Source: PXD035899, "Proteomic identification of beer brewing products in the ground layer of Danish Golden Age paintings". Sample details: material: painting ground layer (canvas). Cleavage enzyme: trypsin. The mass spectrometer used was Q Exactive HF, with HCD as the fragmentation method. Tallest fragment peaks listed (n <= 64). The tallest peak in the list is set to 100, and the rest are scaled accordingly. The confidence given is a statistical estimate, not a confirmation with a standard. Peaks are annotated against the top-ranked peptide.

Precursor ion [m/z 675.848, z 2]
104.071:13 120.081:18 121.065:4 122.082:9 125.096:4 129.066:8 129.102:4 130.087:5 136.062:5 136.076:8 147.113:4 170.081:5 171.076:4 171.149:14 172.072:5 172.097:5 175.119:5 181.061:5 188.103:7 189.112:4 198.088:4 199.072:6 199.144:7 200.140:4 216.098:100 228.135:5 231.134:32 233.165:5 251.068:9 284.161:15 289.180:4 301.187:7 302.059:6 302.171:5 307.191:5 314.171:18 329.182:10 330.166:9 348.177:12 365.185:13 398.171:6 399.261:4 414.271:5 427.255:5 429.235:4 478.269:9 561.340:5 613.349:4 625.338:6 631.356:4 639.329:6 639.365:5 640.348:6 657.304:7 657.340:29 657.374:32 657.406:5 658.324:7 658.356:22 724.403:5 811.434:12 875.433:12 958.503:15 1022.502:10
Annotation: 147.11 [y1 +K], 365.19 [y3 +M(ox)A], 478.27 [y4 +L], 625.34 [y5 +F], 875.43 [y7 +SY], 1022.50 [y8 +F], 216.10 [b2 +TN], 329.18 [b3 +I], 129.10 [y1-H2O], 130.09 [y1-NH3], 200.14 [y2-H2O], 414.27 [y4-CH4SO], 561.34 [y5-CH4SO], 724.40 [y6-CH4SO], 811.43 [y7-CH4SO], 958.50 [y8-CH4SO], 198.09 [b2-H2O], 199.07 [b2-NH3], 188.10 [a2], 301.19 [a3], 398.17 [internal-FSY], 120.08 [F immonium], 136.08 [Y immonium]
Potential peptides:
1) TNIFSYFLM(ox)AK (firm, 99%)
Modifications: oxidation on M9
Elemental formula: C64H95N13O17S
Theoretical neutral mass: 1349.6690 Da
Matched intensity: 43%
Backbone bonds with an ion: 7 of 10
Precursor neutral mass: 1349.681 Da
Order not shown by the fragments: T1-N2, S5-Y6, M9-A10